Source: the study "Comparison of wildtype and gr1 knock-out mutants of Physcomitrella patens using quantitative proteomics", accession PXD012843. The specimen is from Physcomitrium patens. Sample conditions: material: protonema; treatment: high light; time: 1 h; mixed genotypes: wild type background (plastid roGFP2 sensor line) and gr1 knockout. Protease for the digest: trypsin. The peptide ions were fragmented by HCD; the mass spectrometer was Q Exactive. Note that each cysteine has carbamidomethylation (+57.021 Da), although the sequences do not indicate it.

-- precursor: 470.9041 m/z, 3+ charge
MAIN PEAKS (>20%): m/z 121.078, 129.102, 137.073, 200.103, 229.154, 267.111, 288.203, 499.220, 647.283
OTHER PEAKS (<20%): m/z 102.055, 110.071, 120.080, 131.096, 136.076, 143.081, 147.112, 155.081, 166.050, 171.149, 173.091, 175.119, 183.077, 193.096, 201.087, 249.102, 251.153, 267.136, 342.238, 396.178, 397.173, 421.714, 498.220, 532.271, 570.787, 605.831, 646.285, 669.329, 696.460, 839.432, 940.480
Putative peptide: AQAAETGLHEDLR
Reliability: 0.99
Modifications: none | Formula: C58H95N19O22 | Cleavages seen: 8 of 12 | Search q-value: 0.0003 | Protein match: Uncharacterized protein (LOC112274246, A0A2K1IRE2) | Protein's organism: Physcomitrium patens | Residues whose order the peaks leave open: A1-Q2, A4-E5, G7-L8, E10-D11
Fragment assignments: 288.203 -> y2 | 200.103 -> b2 | 183.077 -> b2-17 | 669.329 -> y5 | 175.119 -> y1 | 110.071 -> H immonium | 839.432 -> y7 | 532.271 -> y4 | 940.480 -> y8 | 102.055 -> E immonium | 570.787 -> y10^2